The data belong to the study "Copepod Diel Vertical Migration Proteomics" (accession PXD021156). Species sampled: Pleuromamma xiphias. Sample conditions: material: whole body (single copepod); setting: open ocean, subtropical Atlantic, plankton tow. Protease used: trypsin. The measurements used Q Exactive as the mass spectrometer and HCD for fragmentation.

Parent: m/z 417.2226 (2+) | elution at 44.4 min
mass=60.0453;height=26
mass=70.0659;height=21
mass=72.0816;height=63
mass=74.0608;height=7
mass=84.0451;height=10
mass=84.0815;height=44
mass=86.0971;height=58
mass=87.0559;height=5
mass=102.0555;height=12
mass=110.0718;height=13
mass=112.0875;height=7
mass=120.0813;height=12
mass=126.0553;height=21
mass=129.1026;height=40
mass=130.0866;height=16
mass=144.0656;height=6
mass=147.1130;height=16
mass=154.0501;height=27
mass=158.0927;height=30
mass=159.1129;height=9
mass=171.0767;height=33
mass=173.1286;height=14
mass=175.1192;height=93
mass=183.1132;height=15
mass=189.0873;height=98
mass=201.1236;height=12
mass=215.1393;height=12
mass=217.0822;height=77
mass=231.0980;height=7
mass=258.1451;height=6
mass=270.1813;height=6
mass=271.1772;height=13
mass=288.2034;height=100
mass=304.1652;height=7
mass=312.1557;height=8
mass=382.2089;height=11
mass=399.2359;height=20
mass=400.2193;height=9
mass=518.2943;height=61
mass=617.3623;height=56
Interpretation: SEVTELR
Estimated probability: 0.30
Alternative assignments: SEISELR (prob. 0.10)
The evidence is split between these peptides.
Peak assignments, taking the likeliest candidate:
* 175.1192 = y1
* 288.2034 = y2
* 518.2943 = y4
* 617.3623 = y5
* 217.0822 = b2
* 158.0927 = y1-NH3
* 271.1772 = y2-NH3
* 399.2359 = y3-H2O
* 400.2193 = y3-NH3
* 60.0453 = a1
* 189.0873 = a2
* 173.1286 = int(VT-CO)
* 183.1132 = int(VT-H2O)
* 201.1236 = int(VT)
* 231.0980 = int(TE)
* 72.0816 = Imm-V
* 74.0608 = Imm-T
* 84.0451 = Imm-E-H2O
* 86.0971 = Imm-L/I
* 102.0555 = Imm-E
* 112.0875 = Imm-R-NH3